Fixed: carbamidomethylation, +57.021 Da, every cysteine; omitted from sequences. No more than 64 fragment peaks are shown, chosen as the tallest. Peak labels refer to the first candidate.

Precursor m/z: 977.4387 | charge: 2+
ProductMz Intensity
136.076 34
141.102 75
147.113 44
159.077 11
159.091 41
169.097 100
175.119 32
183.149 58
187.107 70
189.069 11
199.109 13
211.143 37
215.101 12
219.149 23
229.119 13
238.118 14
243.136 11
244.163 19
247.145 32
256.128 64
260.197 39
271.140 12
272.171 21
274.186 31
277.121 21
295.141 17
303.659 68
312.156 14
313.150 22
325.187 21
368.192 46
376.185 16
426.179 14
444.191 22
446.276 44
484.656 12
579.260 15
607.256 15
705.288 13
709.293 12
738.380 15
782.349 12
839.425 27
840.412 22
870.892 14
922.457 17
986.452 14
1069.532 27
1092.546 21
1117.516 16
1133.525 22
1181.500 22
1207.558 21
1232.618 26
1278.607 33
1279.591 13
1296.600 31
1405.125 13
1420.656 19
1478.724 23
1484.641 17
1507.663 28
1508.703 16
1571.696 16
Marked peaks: y1 147.113; y2 260.197; y3 446.276; y5 738.380; y6 839.425; y7 986.452; y8 1133.525; y9 1296.600; y11 1484.641; y12 1571.696; b2 215.101; b3 312.156; y8-CH4SO 1069.532; y9-H2O 1278.607; y9-NH3 1279.591; y11-CH4SO 1420.656; a2 187.107; int(PAS-H2O) 238.118; int(PAS) 256.128; int(PASG) 313.150; int(PASGM) 444.191; int(PASGMY) 607.256; immonium Y 136.076; immonium W 159.091
Best match: DVPASGMYFM[+15.9949]TYEWLK, 0.99
Molecular formula: C91H128N18O26S2
Calculated mass: 1952.8689 Da
Error: -3.1 ppm
Share of listed intensity explained: 40%
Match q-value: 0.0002
Protein match: Mitochondrial carnitine/acylcarnitine carrier protein (SLC25A20, O43772)
Protein positions: 179-194
Measured neutral mass: 1952.863 Da

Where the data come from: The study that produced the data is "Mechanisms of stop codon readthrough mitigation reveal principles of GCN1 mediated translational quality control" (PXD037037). Organisms in this study: Caenorhabditis elegans and Homo sapiens. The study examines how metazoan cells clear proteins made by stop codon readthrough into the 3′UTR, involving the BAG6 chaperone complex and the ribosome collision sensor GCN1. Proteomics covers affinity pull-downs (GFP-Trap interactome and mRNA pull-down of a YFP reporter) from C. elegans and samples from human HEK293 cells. Protease: trypsin. The spectra come from Q Exactive HF, and fragmentation was by HCD.